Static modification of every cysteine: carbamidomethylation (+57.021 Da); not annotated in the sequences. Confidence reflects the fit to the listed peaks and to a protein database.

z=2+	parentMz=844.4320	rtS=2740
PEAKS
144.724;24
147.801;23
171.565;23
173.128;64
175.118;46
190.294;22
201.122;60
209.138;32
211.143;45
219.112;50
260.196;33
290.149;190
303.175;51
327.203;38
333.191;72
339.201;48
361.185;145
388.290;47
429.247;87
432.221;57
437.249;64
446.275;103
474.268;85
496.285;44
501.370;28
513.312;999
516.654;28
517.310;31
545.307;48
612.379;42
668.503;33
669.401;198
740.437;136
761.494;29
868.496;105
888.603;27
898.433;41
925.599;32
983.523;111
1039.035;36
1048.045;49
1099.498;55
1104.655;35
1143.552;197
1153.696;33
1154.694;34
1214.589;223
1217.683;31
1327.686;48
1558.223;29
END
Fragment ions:
ion	m/z
y1 +R	175.118
y2 +Q	303.175
y4 +PL	513.312
y5 +V	612.379
y6 +G	669.401
y7 +A	740.437
y8 +Q	868.496
y9 +D	983.523
y10 +C	1143.552
y11 +A	1214.589
b3 +AAF	290.149
b4 +A	361.185
b5 +L	474.268
b6 +A	545.307
y4-NH3	496.285
a4	333.191
a5	446.275
a6	517.310
internal PL	211.143
internal AF	219.112
internal PLQ	339.201
Candidates:
  AAFALACDQAGVPLQR | firm, 99%
Molecular formula: C73H118N22O22S
Calculated monoisotopic mass: 1686.8512 Da
Backbone bonds with an ion: 12 of 15
From protein: Probable M18 family aminopeptidase 2 (apeB, I7FLC6)
Residues: 345-360
Organism: Mycolicibacterium smegmatis
Precursor neutral mass: 1686.849 Da
Termini: one end was not made by the enzyme

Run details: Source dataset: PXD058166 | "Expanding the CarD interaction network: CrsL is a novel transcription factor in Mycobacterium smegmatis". The sample analysed here came from Mycolicibacterium smegmatis. Sample details: material: cells; genotype: ApeB-FLAG; treatment: anhydrotetracycline induction; dose: 10 ng/mL anhydrotetracycline; time: stationary phase (24 h); medium: Middlebrook 7H9 with 0.2% glycerol and 0.05% Tween 80; extract: anti-FLAG immunoprecipitation eluate. Proteolysis: trypsin. Peptides were fragmented with HCD and the spectra were recorded on Orbitrap Fusion Lumos.